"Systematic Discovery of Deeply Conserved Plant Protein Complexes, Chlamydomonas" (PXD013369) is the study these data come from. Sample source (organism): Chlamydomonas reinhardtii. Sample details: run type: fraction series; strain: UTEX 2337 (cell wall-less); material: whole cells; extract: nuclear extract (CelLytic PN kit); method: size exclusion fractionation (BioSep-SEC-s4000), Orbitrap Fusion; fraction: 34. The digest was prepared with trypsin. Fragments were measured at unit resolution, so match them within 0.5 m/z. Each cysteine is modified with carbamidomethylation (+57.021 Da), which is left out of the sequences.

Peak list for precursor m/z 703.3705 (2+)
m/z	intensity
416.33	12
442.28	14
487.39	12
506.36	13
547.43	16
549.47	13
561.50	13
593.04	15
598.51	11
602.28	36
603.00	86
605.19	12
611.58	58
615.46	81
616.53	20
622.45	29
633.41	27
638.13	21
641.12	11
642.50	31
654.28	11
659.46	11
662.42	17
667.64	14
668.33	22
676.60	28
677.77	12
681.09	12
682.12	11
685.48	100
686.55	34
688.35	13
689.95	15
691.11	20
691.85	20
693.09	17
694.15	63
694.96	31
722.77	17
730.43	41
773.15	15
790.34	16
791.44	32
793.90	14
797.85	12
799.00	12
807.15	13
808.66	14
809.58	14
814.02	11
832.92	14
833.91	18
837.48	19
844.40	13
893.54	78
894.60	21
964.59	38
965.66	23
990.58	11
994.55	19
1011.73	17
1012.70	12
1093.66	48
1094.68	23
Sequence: ALQEAYDQALKR (99%)
Mods: none
Formula: C61H100N18O20
Precursor error: -6.9 ppm
Explained intensity: 38%
Order not shown by the fragments: A1-L2, L10-R12
Annotated peaks:
416.33 → y3
442.28 → b4
487.39 → y4
547.43 → y9(2+)
611.58 → y10(2+)
615.46 → y5
616.53 → y5 13C
694.15 → precursor-H2O(2+)
730.43 → y6
791.44 → b7
893.54 → y7
894.60 → y7 13C
964.59 → y8
965.66 → y8 13C
990.58 → b9
1093.66 → y9
1094.68 → y9 13C